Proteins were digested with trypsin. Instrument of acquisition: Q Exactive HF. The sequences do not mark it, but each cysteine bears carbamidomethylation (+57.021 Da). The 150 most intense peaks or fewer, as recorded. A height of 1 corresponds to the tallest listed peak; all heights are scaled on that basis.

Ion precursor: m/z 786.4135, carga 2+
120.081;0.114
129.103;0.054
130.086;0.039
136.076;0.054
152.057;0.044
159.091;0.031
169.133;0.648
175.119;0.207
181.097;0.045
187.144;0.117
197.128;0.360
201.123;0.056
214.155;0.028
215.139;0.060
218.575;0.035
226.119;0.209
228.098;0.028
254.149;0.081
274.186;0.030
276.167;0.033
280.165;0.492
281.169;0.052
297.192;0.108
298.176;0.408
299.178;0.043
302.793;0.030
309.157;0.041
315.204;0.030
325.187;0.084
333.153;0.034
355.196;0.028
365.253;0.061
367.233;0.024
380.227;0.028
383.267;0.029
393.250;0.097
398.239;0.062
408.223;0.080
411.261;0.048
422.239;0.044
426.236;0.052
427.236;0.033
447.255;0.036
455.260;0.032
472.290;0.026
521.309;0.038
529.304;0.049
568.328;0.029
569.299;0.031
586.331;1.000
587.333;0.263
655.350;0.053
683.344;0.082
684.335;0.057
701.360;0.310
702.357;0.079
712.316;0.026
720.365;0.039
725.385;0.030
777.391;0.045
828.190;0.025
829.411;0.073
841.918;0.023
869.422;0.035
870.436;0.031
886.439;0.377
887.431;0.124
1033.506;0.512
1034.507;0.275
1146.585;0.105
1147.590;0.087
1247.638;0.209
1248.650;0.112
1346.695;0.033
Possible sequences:
#1 GAPVTIFGQN(+0.98)GGPTVR (99%)
Modifications: deamidation on N10 | Chemical formula: C69H110N20O22 | Calculated mass: 1570.8104 Da | Precursor mass error: +1.3 ppm | Intensity explained: 85% | Species: Planoprotostelium fungivorum | Neutral mass: 1570.812 Da | Order taken from the database: G1-P3, P13-T14
Ion assignments: 120.081 = imm(F) | 169.133 = PV-CO internal | 175.119 = y1 | 187.144 = TI-CO internal | 197.128 = PV internal | 201.123 = VT internal | 215.139 = TI internal | 226.119 = b3 | 274.186 = y2 | 280.165 = PVT-H2O internal | 281.169 = PVT-H2O internal isotope | 297.192 = a4 | 298.176 = PVT internal | 299.178 = PVT internal isotope | 325.187 = b4 | 333.153 = FGQ internal | 355.196 = GPTV internal | 398.239 = a5 | 408.223 = b5-H2O | 411.261 = PVTI internal | 426.236 = b5 | 455.260 = y4-NH3 | 472.290 = y4 | 521.309 = b6-H2O | 529.304 = y5 | 568.328 = y6-H2O | 569.299 = y6-NH3 | 586.331 = y6 | 587.333 = y6 isotope | 683.344 = y7-H2O | 684.335 = y7-NH3 | 701.360 = y7 | 702.357 = y7 isotope | 725.385 = b8-H2O | 829.411 = y8 | 869.422 = y9-NH3 | 886.439 = y9 | 1033.506 = y10 | 1034.507 = y10 isotope | 1146.585 = y11 | 1147.590 = y11 isotope | 1247.638 = y12 | 1248.650 = y12 isotope | 1346.695 = y13